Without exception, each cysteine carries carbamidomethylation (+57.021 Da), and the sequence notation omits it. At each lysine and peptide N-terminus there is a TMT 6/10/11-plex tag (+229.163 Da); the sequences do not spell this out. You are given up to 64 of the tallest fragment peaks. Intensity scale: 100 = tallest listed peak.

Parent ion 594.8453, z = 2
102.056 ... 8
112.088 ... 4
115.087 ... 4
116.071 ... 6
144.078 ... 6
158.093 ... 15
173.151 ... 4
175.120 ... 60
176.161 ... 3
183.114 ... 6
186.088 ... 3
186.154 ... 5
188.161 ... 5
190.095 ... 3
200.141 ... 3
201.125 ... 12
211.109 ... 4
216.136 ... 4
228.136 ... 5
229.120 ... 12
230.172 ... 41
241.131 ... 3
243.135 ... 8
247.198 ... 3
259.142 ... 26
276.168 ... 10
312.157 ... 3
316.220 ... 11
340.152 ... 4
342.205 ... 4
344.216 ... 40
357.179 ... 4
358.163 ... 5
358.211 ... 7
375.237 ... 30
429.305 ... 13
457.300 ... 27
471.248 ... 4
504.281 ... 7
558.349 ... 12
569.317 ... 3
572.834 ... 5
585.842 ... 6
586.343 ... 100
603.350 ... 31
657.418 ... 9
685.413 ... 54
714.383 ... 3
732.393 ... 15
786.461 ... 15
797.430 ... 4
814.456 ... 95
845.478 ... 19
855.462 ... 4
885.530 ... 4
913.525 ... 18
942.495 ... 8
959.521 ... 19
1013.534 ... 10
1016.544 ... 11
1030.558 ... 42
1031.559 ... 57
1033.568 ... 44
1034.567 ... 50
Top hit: NLEVEVTR (almost certain, 99%)
Theoretical neutral mass: 1187.6713 Da
Precursor mass error: +4.0 ppm
Intensity explained: 71%
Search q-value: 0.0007
Protein: Stage 0 sporulation protein A homolog (Dhaf_3481, B8FQ38)
Position in protein: 158-165
Protein's organism: Desulfitobacterium hafniense
Observed mass: 1187.676 Da
Interpreted peaks: 102.056 -> immonium E, 112.088 -> immonium R-NH3, 158.093 -> y1-NH3, 175.120 -> y1, 183.114 -> internal-VT-H2O, 201.125 -> internal-VT, 211.109 -> internal-EV-H2O, 229.120 -> internal-EV, 230.172 -> intact tag, 243.135 -> internal-LE, 259.142 -> y2-NH3, 276.168 -> y2, 316.220 -> a1, 340.152 -> internal-EVE-H2O, 342.205 -> internal-LEV, 344.216 -> b1, 358.163 -> internal-EVE, 358.211 -> y3-NH3, 375.237 -> y3, 429.305 -> a2, 457.300 -> b2, 471.248 -> internal-LEVE, 504.281 -> y4, 558.349 -> a3, 569.317 -> b3-NH3, 585.842 -> prec-H2O^2+, 586.343 -> b3, 603.350 -> y5, 657.418 -> a4, 685.413 -> b4, 714.383 -> y6-H2O, 732.393 -> y6, 786.461 -> a5, 797.430 -> b5-NH3, 814.456 -> b5, 845.478 -> y7, 885.530 -> a6, 913.525 -> b6

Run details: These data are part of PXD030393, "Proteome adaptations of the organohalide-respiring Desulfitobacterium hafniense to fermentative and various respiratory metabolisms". Source organism: Desulfitobacterium hafniense DCB-2. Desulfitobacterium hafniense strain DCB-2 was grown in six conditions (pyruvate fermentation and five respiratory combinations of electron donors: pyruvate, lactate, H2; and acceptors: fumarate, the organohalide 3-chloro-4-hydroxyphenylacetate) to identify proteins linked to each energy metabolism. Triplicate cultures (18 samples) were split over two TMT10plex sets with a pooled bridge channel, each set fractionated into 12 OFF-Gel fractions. The sample: strain: DCB-2; material: cells; extract: OFF-Gel peptide fraction; fraction: 02. Proteins were cut into peptides with trypsin. Acquired on Orbitrap Fusion Lumos with HCD.